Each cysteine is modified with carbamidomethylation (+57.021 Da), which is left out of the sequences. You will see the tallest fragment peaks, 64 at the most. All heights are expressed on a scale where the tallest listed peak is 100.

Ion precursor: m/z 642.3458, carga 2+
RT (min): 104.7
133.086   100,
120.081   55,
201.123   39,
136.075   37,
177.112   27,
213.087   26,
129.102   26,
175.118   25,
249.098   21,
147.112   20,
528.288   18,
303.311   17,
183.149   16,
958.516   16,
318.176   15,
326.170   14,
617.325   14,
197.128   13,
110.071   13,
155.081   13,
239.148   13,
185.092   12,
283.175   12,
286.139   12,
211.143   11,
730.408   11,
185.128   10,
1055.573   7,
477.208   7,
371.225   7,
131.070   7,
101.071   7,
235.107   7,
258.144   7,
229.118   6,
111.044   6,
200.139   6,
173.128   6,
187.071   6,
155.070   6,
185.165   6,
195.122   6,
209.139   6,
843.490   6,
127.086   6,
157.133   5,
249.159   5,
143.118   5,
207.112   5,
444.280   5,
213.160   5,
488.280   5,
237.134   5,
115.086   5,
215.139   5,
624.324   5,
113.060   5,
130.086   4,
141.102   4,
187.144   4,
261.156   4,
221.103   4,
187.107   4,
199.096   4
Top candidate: DLPDLIEAVGGGK, 0.99
Monoisotopic mass: 1282.6769 Da | Intensity explained: 26% | Cleavages seen: 9 of 12 | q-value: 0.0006 | Measured neutral mass: 1282.677 Da | Peptide ends: one end was not made by the enzyme
Interpreted peaks: y1-H2O at 129.102 | y1-NH3 at 130.086 | y1 at 147.112 | y2-NH3 at 187.107 | a2 at 201.123 | b2 at 229.118 | y3 at 261.156 | y4 at 318.176 | b3 at 326.170 | y6 at 488.280 | y11++ at 528.288 | y7 at 617.325 | y8 at 730.408 | y9 at 843.490 | y10 at 958.516 | y11 at 1055.573

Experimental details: The protease here was trypsin. Source instrument: Q Exactive HF.